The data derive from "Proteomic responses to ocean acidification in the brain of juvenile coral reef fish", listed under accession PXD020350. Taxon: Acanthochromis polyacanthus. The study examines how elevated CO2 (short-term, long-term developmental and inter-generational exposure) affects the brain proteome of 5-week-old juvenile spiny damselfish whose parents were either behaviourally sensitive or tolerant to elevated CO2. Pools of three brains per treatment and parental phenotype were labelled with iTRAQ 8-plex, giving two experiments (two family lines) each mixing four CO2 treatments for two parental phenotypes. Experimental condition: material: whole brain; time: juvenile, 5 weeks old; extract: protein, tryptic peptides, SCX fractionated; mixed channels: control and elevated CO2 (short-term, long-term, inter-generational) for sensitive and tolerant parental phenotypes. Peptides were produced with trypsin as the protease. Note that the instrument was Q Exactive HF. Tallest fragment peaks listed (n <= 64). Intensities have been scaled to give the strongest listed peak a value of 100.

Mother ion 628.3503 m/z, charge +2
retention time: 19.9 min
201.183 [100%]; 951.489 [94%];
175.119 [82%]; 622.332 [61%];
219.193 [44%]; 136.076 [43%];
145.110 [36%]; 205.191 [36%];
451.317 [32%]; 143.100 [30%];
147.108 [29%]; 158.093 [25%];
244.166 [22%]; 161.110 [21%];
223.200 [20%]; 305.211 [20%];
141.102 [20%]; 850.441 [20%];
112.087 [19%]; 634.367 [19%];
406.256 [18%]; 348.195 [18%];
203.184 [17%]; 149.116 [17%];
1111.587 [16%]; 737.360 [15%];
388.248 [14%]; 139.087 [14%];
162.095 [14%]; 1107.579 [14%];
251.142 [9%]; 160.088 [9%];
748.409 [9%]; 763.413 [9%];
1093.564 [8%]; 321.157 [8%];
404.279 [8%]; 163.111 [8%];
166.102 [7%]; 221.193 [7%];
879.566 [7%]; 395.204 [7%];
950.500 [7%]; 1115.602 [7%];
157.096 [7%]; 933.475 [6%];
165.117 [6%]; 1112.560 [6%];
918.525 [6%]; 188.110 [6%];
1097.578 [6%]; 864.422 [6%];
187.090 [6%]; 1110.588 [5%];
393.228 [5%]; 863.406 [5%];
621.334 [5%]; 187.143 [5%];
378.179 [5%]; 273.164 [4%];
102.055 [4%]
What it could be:
1. [+304.2054]-TLDNLGYR: 99%
Chemical formula: C48[13C]7H90N15[15N]O17; Mass error: -1.2 ppm; Stretches of unproven order: none
Explained peaks:
Imm-R-NH3 112.087
Imm-Y 136.076
y1-NH3 158.093
y1 175.119
whole tag 305.211
y2-NH3 321.157
y3-NH3 378.179
y3 395.204
b1 406.256
y5 622.332
b3 634.367
y6 737.360
b4 748.409
y7 850.441
b6 918.525